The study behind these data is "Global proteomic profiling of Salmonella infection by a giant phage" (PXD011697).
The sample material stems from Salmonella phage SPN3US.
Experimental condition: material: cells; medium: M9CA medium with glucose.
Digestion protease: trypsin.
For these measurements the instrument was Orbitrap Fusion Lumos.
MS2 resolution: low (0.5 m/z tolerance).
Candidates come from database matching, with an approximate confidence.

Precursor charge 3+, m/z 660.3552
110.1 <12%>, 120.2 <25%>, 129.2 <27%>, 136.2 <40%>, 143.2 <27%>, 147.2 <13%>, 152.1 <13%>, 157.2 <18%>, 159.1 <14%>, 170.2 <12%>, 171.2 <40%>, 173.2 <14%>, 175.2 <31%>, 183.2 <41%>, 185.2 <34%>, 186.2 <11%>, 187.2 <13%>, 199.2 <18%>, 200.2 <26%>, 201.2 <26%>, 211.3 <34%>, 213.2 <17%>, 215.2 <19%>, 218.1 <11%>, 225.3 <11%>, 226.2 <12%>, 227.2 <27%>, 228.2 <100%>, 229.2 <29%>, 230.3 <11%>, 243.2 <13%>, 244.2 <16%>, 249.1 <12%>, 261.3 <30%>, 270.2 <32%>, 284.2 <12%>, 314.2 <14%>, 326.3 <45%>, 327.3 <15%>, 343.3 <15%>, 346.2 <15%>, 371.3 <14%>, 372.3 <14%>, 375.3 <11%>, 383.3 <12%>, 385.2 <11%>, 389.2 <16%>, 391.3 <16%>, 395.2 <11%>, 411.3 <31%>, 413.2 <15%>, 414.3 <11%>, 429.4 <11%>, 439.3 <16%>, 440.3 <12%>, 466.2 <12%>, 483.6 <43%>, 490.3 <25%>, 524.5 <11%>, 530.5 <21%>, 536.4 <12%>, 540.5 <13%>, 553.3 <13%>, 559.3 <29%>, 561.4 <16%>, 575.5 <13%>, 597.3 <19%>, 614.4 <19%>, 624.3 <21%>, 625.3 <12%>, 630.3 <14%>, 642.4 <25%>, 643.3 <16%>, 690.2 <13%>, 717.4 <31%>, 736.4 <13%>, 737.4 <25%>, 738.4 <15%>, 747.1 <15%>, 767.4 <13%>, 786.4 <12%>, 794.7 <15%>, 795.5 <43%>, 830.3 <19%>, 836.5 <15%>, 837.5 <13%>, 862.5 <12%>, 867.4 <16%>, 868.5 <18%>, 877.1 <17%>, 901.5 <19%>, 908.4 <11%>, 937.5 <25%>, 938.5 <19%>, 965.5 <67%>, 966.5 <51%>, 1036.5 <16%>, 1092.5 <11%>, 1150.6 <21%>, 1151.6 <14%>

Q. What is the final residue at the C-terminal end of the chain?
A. R, arginine.

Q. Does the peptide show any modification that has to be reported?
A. No, nothing to report.

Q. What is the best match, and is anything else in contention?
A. LNYPLDINAPTGLWHVR [high]

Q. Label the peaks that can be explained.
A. {"immonium H": 110.1, "immonium Y": 136.2, "y1-H2O": 157.2, "immonium W": 159.1, "y1": 175.2, "a2": 200.2, "b2": 228.2, "b3": 391.3, "y3": 411.3, "y8++": 483.6, "y4": 597.3, "y12++": 690.2, "y6": 767.4, "y7": 868.5, "y8": 965.5, "y8 iso1": 966.5, "y9": 1036.5, "y10": 1150.6, "y10 iso1": 1151.6}

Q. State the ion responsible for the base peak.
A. For m/z 228.2, the assignment is b2: the first 2 residues (LN), charge 1+.

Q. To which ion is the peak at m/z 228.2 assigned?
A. m/z 228.2 is identified as b2, representing the first 2 residues (LN), charge 1+.

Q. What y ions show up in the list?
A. y1, y3, y4, y6, y7, y8, y9, y10 and y12.

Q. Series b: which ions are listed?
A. b2 and b3.